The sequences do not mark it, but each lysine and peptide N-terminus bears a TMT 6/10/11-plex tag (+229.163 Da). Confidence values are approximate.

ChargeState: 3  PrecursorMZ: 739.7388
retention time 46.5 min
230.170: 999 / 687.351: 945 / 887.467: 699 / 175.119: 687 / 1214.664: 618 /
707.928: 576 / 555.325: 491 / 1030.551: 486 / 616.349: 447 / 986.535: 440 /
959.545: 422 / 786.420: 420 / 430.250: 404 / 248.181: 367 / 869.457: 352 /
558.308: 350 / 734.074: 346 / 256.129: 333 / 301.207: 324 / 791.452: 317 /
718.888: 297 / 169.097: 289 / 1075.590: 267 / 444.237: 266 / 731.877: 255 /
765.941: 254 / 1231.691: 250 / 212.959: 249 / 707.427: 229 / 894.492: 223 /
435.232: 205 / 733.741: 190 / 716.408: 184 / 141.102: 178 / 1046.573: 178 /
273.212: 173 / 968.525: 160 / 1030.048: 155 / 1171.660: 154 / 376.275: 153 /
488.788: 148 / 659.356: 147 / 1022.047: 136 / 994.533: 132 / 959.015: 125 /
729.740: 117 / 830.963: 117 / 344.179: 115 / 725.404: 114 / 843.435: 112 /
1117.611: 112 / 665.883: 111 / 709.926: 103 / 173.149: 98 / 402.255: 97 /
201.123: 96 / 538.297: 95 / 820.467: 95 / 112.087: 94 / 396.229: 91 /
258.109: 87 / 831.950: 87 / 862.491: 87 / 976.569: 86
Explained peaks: [(112.087, "imm(R-NH3)"), (141.102, "int. PA-CO"), (169.097, "int. PA"), (175.119, "y1"), (201.123, "int. VT"), (230.170, "intact tag"), (256.129, "int. PAS"), (258.109, "int. EQ"), (273.212, "a1"), (301.207, "b1"), (396.229, "y7-NH3++"), (402.255, "a2"), (430.250, "b2"), (488.788, "y9++"), (538.297, "y5-NH3"), (555.325, "y5"), (558.308, "b3"), (616.349, "y12++"), (659.356, "a4"), (665.883, "y13++"), (687.351, "b4"), (716.408, "y14++"), (733.741, "parent-H2O+++"), (734.074, "parent-NH3+++"), (765.941, "y15++"), (786.420, "b5"), (791.452, "y7-NH3"), (831.950, "b14++"), (862.491, "y8-NH3"), (869.457, "b6-H2O"), (887.467, "b6"), (894.492, "y17++"), (959.015, "y18++"), (959.545, "y9-NH3"), (968.525, "b7-H2O"), (976.569, "y9"), (986.535, "b7"), (1022.047, "b18++"), (1046.573, "y10-NH3"), (1117.611, "y11-NH3"), (1214.664, "y12-NH3"), (1231.691, "y12")]
Candidates:
  AEQEVTVPASPAPRPPVSR	almost certain, 99%
Mods: only the fixed ones
Elemental formula: C94[13C]4H162N27[15N]O30
Matched intensity: 72%
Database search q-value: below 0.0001
Residues the ladder does not order: P8-S10, P11-R14, P15-S18

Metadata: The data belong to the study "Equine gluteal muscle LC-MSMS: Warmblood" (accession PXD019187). Sample organism: Equus caballus. Snap-frozen gluteal muscle in RIPA buffer; FASP trypsin digest; C18 desalting; TMT10 labelling, pooled; OFFGEL fractionation into 12 fractions; EASY-nLC 1200 C18 nano-LC; Q Exactive HF-X, top 20 HCD. Enzyme used for proteolysis: trypsin.